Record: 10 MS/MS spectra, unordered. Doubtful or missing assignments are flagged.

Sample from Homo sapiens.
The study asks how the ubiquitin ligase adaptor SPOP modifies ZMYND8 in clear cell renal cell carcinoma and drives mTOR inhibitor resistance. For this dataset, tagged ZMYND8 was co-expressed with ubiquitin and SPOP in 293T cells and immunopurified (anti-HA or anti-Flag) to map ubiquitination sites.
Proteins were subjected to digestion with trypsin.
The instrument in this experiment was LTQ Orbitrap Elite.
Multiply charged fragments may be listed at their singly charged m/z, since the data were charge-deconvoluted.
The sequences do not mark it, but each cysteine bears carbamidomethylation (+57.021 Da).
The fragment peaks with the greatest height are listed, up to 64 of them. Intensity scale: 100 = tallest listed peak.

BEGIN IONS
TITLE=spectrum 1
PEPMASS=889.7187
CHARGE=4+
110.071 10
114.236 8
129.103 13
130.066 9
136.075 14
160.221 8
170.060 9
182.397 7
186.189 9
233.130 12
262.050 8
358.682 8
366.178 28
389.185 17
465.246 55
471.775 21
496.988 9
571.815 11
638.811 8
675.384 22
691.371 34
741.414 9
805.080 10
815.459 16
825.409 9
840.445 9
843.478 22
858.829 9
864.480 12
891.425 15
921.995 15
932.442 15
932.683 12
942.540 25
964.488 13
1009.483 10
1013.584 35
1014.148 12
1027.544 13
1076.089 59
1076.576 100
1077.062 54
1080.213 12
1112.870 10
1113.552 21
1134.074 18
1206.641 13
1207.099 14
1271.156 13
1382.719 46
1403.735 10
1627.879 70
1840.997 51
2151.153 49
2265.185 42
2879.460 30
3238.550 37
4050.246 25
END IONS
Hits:
1. DLHVPIPAVAEM(+15.99)NPNVNVFVPPRDGFSGPAPRK at M+2: high, 85%
2. DLHVPIPAVAEM(+15.99)N(+0.98)PNVNVFVPPRDGFSGPAPRK at M+1: very low, 5%
Either deamidation, or the instrument picked a heavier isotope.
PTMs: oxidation on M12
Theoretical neutral mass: 3552.8300 Da
Explained intensity: 54%
Fragment matches for the leading candidate: 110.071 immonium H, 129.103 y1-H2O+, 233.130 b4++, 366.178 b3+, 389.185 int. FSGP, 465.246 b4+, 471.775 b9++, 571.815 b11++, 675.384 b6+, 691.371 y13++, 843.478 b8+, 942.540 b9+, 1013.584 b10+, 1027.544 y19++, 1076.089 y20++, 1271.156 y23++, 1382.719 y26-H2O++, 1627.879 y15+, 1840.997 y17+, 2151.153 y20+, 2265.185 y21+, 2879.460 y27+

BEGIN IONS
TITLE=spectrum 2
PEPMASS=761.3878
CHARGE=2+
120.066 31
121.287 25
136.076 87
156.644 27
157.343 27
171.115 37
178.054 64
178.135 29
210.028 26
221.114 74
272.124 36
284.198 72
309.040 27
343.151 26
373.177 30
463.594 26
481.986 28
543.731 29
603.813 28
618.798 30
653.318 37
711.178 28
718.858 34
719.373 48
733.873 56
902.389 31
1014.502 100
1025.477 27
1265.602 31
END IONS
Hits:
1. VALVNDSLSDVTSTT: moderate, 80%
Fragment matches: 120.066 y1+, 171.115 b2+, 221.114 y2+, 284.198 b3+, 1014.502 b10+, 1025.477 y10+

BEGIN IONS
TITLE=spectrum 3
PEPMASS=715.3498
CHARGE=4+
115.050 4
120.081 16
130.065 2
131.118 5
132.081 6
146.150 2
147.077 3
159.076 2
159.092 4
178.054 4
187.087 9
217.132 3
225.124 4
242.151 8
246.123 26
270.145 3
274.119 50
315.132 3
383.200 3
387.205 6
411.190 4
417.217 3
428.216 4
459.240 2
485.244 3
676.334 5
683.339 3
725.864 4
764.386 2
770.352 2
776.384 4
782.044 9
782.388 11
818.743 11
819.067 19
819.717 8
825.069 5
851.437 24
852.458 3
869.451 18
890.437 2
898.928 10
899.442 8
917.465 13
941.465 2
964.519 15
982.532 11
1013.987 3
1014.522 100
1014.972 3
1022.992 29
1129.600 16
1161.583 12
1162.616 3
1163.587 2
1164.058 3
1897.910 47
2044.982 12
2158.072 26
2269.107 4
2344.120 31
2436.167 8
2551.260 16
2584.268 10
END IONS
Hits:
1. SWLQGEIFTCSVVHEALHNHHTQK: high, 90%
PTMs: only the fixed ones
Theoretical neutral mass: 2857.3718 Da
Explained intensity: 58%
Fragment matches: 120.081 immonium F, 159.092 immonium W, 242.151 int. LQ, 246.123 a2+, 274.119 b2+, 315.132 int. QGE, 387.205 b3+, 428.216 int. LQGE, 676.334 y11++, 725.864 y12++, 764.386 y6+, 782.044 y20+++, 898.928 y15++, 1013.987 y17-H2O++, 1014.522 y8+, 1022.992 y17++, 1164.058 y20-NH3++, 1897.910 y16+, 2044.982 y17+, 2158.072 y18+, 2269.107 y19-H2O+, 2344.120 y20+

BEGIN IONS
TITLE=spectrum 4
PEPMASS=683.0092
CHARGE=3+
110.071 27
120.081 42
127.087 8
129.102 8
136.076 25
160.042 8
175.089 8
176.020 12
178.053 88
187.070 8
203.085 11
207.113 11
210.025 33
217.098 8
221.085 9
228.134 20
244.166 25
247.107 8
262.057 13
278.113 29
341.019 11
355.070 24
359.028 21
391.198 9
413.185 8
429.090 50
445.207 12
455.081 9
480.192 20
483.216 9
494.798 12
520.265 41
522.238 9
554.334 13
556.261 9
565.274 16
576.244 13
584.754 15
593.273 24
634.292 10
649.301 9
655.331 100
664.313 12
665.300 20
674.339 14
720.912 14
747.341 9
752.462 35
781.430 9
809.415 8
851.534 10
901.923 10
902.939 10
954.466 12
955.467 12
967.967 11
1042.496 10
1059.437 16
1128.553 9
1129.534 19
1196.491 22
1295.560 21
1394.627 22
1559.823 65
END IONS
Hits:
1. GEDSVPDTVHHVVVPVNPK plus a sodium ion in place of a proton (+21.982 Da), site not determined: low, 40%
Fragment matches: 110.071 immonium H, 129.102 y1-H2O+, 187.070 b2+, 244.166 y2+, 494.798 y9++, 554.334 y5+, 747.341 b14++, 752.462 y7+, 851.534 y8+, 1059.437 b10+, 1196.491 b11+, 1295.560 b12+, 1394.627 b13+, 1559.823 y14+

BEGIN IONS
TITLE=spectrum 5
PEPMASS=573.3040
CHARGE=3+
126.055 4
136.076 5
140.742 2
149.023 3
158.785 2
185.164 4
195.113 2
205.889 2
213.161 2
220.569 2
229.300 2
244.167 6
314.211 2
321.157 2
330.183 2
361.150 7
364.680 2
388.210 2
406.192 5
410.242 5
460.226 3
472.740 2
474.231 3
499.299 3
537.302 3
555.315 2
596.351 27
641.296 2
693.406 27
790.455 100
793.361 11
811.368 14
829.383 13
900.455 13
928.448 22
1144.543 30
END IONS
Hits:
1. NRPSGETSVPPPPAVGR: high, 90%
PTMs: none
Theoretical neutral mass: 1716.8907 Da
Explained intensity: 69%
Source protein: Ataxin-2-like protein (ATXN2L, Q8WWM7)
Species: Homo sapiens
Fragment matches: 195.113 int. PP, 321.157 b6++, 406.192 b8-H2O++, 499.299 y5+, 596.351 y6+, 641.296 b6+, 693.406 y7+, 790.455 y8+, 811.368 b8-H2O+, 829.383 b8+, 900.455 a9+, 928.448 b9+

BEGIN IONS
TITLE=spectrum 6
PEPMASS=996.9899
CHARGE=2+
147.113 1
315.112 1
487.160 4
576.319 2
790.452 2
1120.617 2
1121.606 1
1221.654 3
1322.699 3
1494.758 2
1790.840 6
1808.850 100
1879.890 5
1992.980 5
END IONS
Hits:
1. LAPGCGDTTGSSVTLGCLVK: high, 90%
PTMs: only the fixed ones
Theoretical neutral mass: 1991.9656 Da
Explained intensity: 99%
Fragment matches: 147.113 y1+, 315.112 int. PGC, 487.160 int. PGCGD, 576.319 y5+, 790.452 y7+, 1120.617 y11+, 1221.654 y12+, 1322.699 y13+, 1494.758 y15+, 1790.840 y18-H2O+, 1808.850 y18+, 1879.890 y19+, 1992.980 precursor+

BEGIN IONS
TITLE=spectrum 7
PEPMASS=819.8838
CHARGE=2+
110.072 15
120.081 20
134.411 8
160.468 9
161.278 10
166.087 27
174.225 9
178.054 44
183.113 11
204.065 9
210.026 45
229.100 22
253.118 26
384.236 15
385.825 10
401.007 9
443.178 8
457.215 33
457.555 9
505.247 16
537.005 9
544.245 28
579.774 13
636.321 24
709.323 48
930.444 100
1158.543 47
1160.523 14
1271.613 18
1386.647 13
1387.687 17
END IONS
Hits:
1. VQRPCTSTPMIDSF: high, 90%
PTMs: only the fixed ones
Theoretical neutral mass: 1637.7542 Da
Explained intensity: 66%
Source protein: Ubiquitin carboxyl-terminal hydrolase 10 (USP10, Q14694)
Species: Homo sapiens
Fragment matches: 120.081 immonium F, 166.087 y1+, 229.100 int. PM, 253.118 y2+, 384.236 b3+, 457.215 b8-NH3++, 505.247 b9-H2O++, 544.245 int. PMIDS, 579.774 b10++, 636.321 b11++, 709.323 y6+, 930.444 b8+, 1158.543 b10+, 1271.613 b11+, 1386.647 b12+

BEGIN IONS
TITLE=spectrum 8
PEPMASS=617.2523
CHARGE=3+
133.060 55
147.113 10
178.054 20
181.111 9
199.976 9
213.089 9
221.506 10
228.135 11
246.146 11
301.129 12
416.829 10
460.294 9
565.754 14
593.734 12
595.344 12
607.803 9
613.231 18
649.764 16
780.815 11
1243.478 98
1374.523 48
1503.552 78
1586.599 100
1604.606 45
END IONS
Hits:
1. VQHCHYCGGSGMETIN: high, 90%
PTMs: only the fixed ones
Theoretical neutral mass: 1848.7342 Da
Explained intensity: 77%
Source protein: DnaJ homolog subfamily A member 3, mitochondrial (DNAJA3, Q96EY1)
Species: Homo sapiens
Fragment matches: 133.060 y1+, 228.135 b2+, 246.146 y2+, 301.129 int. HY, 593.734 b10++, 613.231 b11-H2O++, 1243.478 b11+, 1374.523 b12+, 1503.552 b13+, 1586.599 b14-H2O+, 1604.606 b14+

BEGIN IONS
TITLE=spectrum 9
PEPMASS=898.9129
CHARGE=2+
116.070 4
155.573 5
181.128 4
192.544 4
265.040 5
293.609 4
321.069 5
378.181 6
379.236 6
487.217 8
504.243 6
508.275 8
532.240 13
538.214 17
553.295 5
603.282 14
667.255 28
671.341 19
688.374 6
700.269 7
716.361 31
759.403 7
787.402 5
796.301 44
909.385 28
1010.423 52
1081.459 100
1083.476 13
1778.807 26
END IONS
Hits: unidentified

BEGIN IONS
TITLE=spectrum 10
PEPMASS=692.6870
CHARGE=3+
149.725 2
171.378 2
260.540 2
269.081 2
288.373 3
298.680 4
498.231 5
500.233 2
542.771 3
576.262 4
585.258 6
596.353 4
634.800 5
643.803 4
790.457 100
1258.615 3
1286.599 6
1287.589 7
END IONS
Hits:
1. SSPSNRPSGETSVPPPPAVGR: low, 60%
Fragment matches: 298.680 y6++, 500.233 b10++, 585.258 b12-H2O++, 596.353 y6+, 634.800 b13-H2O++, 643.803 b13++, 790.457 y8+, 1286.599 b13+